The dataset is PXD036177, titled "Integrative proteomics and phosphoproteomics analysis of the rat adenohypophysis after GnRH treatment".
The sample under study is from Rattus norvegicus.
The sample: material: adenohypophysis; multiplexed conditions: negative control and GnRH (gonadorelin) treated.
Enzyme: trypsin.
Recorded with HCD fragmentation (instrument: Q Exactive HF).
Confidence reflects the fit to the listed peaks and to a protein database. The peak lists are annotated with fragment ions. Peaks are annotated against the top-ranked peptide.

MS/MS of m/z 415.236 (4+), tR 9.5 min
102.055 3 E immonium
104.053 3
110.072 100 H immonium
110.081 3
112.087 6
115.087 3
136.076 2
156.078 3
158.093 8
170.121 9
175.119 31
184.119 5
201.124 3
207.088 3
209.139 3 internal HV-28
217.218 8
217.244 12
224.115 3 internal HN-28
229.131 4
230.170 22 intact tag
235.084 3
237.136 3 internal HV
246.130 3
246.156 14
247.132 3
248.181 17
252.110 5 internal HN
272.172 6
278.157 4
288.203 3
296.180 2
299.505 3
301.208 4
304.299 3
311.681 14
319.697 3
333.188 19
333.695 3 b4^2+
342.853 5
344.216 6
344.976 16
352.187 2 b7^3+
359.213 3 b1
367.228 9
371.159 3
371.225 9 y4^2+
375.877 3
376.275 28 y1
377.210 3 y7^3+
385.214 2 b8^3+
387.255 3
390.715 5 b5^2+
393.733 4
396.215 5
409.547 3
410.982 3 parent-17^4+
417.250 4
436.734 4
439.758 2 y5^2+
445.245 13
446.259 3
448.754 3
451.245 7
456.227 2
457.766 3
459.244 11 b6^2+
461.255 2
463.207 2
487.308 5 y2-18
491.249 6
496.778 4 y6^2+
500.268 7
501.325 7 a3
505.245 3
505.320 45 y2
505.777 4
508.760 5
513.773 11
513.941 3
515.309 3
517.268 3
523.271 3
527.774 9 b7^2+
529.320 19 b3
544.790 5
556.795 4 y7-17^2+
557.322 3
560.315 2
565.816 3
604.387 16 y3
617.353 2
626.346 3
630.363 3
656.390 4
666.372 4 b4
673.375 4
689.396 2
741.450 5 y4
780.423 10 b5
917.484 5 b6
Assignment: (tmt)-EGLHNHHVEK(tmt)
Conf.: 99%
Molecular formula: C67[13C]8H118N20[15N]2O20; Calculated mass: 1656.9102 Da; Backbone bonds with an ion: 8 of 9; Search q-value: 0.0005; Termini: one end was not made by the enzyme